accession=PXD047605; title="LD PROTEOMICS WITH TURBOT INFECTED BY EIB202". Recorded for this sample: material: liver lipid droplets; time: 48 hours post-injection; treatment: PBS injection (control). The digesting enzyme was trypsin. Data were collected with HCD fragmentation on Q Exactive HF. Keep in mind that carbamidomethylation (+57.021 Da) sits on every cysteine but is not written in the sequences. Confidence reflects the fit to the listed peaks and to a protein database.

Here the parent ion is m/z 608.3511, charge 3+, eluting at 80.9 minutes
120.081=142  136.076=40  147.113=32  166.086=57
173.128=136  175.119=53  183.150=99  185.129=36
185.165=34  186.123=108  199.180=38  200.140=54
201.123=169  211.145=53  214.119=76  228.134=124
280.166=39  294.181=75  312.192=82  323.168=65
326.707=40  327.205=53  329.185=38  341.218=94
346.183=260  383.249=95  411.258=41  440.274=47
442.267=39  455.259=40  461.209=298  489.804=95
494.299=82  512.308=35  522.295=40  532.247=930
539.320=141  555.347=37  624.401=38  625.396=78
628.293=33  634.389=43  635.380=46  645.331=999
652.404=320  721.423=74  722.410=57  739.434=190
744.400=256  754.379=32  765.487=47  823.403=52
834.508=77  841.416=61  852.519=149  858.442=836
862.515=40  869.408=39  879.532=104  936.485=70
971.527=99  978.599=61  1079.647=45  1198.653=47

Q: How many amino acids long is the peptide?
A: It contains 17 residues.

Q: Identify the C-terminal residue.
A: Arginine (R).

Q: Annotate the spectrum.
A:
y1 175.12
y3 346.18
y4 461.21
y5 532.25
y6 645.33
y6++ 323.17
y7 744.40
y8 858.44
y9 971.53
y11 1198.65
b2 201.12
b4 411.26
b5 512.31
b6 625.40
b7 739.43
b8 852.52
b10 1079.65
y8-NH3 841.42
b3-H2O 280.17
b5-H2O 494.30
b7-H2O 721.42
b7-NH3 722.41
b8-H2O 834.51
a2 173.13
internal PI-CO 183.15
internal LA 185.13
internal NV-CO 186.12
internal IN-CO 200.14
internal PI 211.15
internal NV 214.12
internal IN 228.13
internal PIT-H2O 294.18
internal PIT 312.19
internal INV 327.21
internal INL 341.22
internal ITIN 442.27
internal NLIN 455.26
internal PITIN 539.32
internal PITINL 652.40

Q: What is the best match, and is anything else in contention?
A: LSPITINLINVLADNGR
Match probability: 99%

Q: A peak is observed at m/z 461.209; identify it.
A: At m/z 461.209 the ion is y4, which denotes the last 4 residues (DNGR), charge 1+.

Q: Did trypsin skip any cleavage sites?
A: Missed cleavages: none.

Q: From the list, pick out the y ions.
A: y1, y3, y4, y5, y6, y7, y8, y9 and y11.